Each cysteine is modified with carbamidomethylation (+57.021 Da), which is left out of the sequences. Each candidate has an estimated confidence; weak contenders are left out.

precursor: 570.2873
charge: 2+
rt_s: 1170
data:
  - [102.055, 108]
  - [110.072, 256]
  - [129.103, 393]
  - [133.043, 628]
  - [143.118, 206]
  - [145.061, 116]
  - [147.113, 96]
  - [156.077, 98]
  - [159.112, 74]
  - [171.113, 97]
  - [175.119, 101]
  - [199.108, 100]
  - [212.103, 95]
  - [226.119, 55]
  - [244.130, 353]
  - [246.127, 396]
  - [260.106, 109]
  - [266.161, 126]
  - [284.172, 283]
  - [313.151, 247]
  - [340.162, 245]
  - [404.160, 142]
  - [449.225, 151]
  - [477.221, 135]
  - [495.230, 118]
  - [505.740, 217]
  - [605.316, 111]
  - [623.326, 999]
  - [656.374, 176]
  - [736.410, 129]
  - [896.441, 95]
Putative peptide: SGVCIPNQHK 0.99
Calculated mass: 1138.5553 Da
Error: +4.1 ppm
Matched intensity: 63%
Protein match: Complement factor I (CFI, A0A9L0RE17)
Location: 327-336
Measured neutral mass: 1138.560 Da
Stretches of unproven order: S1-G2, P6-Q8
Labelled peaks:
147.113: y1
284.172: y2
623.326: y5
736.410: y6
896.441: y7
145.061: b2
244.130: b3
404.160: b4
129.103: y1-H2O
266.161: y2-H2O
226.119: b3-H2O
340.162: internal PNQ
477.221: internal PNQH
110.072: imm H
133.043: imm C(cam)

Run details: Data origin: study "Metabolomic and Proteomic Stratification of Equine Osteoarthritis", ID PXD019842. The biological source of the sample is Equus caballus. Sample conditions: material: synovial fluid; extract: native (no depletion). The protease here was trypsin. The instrument in this experiment was Q Exactive.